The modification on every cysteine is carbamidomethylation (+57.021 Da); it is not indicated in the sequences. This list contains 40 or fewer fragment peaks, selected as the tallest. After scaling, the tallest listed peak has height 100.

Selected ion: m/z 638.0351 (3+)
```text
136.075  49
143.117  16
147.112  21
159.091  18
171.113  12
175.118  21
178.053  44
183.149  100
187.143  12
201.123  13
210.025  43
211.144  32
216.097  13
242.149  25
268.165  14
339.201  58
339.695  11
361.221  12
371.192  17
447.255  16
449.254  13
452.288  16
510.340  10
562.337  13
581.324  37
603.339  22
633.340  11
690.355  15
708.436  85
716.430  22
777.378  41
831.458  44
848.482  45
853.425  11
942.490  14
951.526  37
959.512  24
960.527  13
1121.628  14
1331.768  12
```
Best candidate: PIQLEPLGINEPTHLLK
Conf.: 0.99
Lower-ranked matches: -
Monoisotopic mass: 1911.0829 Da; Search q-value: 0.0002; Order taken from the database: P1-I2, P6-L7, N10-E11, P12-T13
Peak annotations: 183.149 a2, 708.436 y6, 339.201 b3, 848.482 b8, 831.458 b8-NH3, 951.526 y8, 581.324 b5, 211.144 b2, 242.149 internal-IQ, 147.112 y1, 371.192 internal-QLE, 452.288 b4, 143.117 internal-LG-CO, 1121.628 y10, 268.165 internal-PLG, 562.337 internal-PTHLL, 187.143 y3^2, 1331.768 y12, 171.113 internal-LG, 510.340 y4

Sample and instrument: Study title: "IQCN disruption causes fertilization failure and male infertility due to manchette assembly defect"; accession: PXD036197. Taxon: Mus musculus. Sample conditions: strain: C57BL/6J; material: testis; time: 8 weeks of age; extract: calmodulin immunoprecipitation eluate. Proteolysis was carried out with trypsin. Instrument = Q Exactive HF. Multiply charged fragments may be listed at their singly charged m/z, since the data were charge-deconvoluted.